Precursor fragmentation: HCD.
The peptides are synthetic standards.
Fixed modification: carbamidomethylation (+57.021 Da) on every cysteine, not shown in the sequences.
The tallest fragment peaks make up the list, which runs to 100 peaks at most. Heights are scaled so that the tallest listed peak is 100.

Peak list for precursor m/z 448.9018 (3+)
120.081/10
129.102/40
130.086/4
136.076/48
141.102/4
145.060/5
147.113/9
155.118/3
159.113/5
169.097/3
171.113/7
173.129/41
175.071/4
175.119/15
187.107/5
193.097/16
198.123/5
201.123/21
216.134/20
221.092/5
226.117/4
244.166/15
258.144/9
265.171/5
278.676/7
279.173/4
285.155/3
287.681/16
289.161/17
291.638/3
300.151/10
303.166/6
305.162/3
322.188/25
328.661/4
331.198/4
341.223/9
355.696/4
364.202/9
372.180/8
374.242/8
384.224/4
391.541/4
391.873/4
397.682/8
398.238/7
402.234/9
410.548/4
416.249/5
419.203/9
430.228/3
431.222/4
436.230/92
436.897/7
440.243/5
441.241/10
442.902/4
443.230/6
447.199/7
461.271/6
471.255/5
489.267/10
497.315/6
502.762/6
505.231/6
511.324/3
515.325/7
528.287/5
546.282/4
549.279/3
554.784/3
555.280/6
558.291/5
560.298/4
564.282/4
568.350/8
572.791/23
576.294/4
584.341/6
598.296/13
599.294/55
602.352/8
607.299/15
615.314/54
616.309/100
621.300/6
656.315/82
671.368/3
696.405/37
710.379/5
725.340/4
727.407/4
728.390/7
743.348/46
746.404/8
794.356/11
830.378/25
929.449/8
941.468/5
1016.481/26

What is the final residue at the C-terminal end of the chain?
Arginine, R.

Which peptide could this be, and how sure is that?
LSKSVSSGYNFR, 0.99

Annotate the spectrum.
y11^2 = 616.309; y3 = 436.230; y5 = 656.315; y4 = 599.294; immonium Y = 136.076; y6 = 743.348; a2 = 173.129; y9 = 1016.481; y2 = 322.188; y7 = 830.378; y10^2 = 572.791; b2 = 201.123; int. SK = 216.134; int. GY-CO = 193.097; y11-H2O^2 = 607.299; y1 = 175.119; immonium F = 120.081; y4^2 = 300.151; y3-NH3 = 419.203; int. SKSV = 402.234; b6 = 602.352; y6^2 = 372.180; b8 = 746.404; y8 = 929.449; b8-H2O = 728.390; b4-H2O = 398.238; b6-H2O = 584.341; prec-NH3^3 = 443.230; int. SKS = 303.166; int. SV-CO = 159.113; int. SK-H2O = 198.123; int. GY = 221.092; int. SG = 145.060; b4 = 416.249; int. SV = 187.107; int. SS = 175.071; y6-H2O = 725.340; prec-H2O^3 = 442.902; y10-NH3^2 = 564.282; y5^2 = 328.661; b7-H2O = 671.368; int. SKS-H2O = 285.155; y2-NH3 = 305.162; int. SV-H2O = 169.097; y4-NH3^2 = 291.638